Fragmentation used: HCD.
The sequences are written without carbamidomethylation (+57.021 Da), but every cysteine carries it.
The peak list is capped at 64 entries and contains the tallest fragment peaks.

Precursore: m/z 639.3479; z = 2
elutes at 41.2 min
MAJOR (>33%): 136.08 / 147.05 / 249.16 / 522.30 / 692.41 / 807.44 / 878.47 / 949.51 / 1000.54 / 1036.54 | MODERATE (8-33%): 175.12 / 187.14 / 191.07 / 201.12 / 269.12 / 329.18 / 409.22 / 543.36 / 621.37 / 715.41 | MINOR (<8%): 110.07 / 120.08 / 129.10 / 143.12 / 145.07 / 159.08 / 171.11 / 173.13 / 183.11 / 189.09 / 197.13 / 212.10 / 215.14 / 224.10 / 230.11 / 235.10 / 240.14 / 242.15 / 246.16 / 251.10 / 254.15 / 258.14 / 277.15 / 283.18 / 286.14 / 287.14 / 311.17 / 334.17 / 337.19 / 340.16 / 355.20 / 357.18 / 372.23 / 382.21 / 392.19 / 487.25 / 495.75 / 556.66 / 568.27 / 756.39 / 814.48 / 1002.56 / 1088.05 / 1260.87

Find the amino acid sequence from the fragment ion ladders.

With a charge of 2+, the precursor at m/z 639.3479 amounts to 1276.681 Da as a neutral molecule.

y-ion series, C-terminus onward, starting at 19.018 (water plus a proton):
y1 175.12: +156.10 = R
y2 246.16: +71.04 = A
y3 409.22: +163.06 = Y
y4 522.30: +113.08 = L/I
y5 621.37: +99.07 = V
y6 692.41: +71.04 = A
y7 807.44: +115.03 = D
y8 878.47: +71.03 = A
y9 949.51: +71.04 = A
y10 1036.54: +87.03 = S
From the final y ion to the whole peptide (MH+): 241.15 = possibly L/I + Q

With a proton (1.007) as the starting point, the b ladder from the N-terminus reads:
b ion 242.15: +241.14 = possibly L/I + Q
b ion 329.18: +87.03 = S
b ion 756.39: +427.21 = a stretch that the mass alone does not identify

Sequence with mass gaps: <241.14>SAADAVLYAR. L = Leu or Ile.

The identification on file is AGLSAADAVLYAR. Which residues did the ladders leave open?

241.14 Da is AGL, whose residues add up to 241.143.
Calculated mass 1276.678 Da; observed 1276.681 Da.

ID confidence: near certain, 99%
Identified fragments: 136.08 [imm Y], 143.12 [GL-CO internal], 159.08 [SA internal], 171.11 [GL internal], 173.13 [LS-CO internal], 175.12 [y1], 183.11 [LS-H2O internal], 201.12 [LS internal], 212.10 [SAA-H2O internal], 230.11 [SAA internal], 240.14 [GLS-H2O internal], 242.15 [b3], 246.16 [y2], 249.16 [LY-CO internal], 258.14 [GLS internal], 277.15 [LY internal], 286.14 [DAV internal], 311.17 [b4-H2O], 329.18 [b4], 357.18 [ADAV internal], 382.21 [b5-H2O], 392.19 [y3-NH3], 409.22 [y3], 522.30 [y4], 568.27 [b7-H2O], 621.37 [y5], 692.41 [y6], 756.39 [b9], 807.44 [y7], 878.47 [y8], 949.51 [y9], 1036.54 [y10]